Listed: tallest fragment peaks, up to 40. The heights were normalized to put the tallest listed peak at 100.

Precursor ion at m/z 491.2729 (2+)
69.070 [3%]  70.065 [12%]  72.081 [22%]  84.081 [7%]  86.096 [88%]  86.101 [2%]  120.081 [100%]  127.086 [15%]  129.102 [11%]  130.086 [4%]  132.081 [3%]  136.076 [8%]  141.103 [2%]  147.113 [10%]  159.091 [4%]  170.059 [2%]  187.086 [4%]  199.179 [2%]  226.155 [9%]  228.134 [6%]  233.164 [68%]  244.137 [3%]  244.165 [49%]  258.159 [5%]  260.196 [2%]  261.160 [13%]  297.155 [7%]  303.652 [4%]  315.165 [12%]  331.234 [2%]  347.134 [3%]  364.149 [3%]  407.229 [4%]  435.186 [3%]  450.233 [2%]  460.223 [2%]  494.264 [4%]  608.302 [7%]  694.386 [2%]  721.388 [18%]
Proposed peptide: FIINSYPK [99%]
Modifications: none | Chemical formula: C48H72N10O12 | Calculated mass: 980.5331 Da | Intensity explained: 83% | Bond coverage: 6 of 7 | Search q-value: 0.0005 | Taxon: Homo sapiens | Order taken from the database: F1-I2
Fragment matches: 120.081: imm F, 86.096: imm L/I, 233.164: a2, 244.165: y2, 721.388: y6, 261.160: b2, 70.065: imm P, 315.165: int(INS), 129.102: y1-H2O, 147.113: y1, 226.155: y2-H2O, 136.076: imm Y, 297.155: int(INS-H2O), 608.302: y5, 84.081: imm K-NH3, 228.134: int(IN), 407.229: y3, 130.086: y1-NH3, 494.264: y4

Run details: The study covers Caenorhabditis elegans and Homo sapiens. Cleaved with trypsin. Spectra were acquired by HCD fragmentation; the instrument was Q Exactive HF.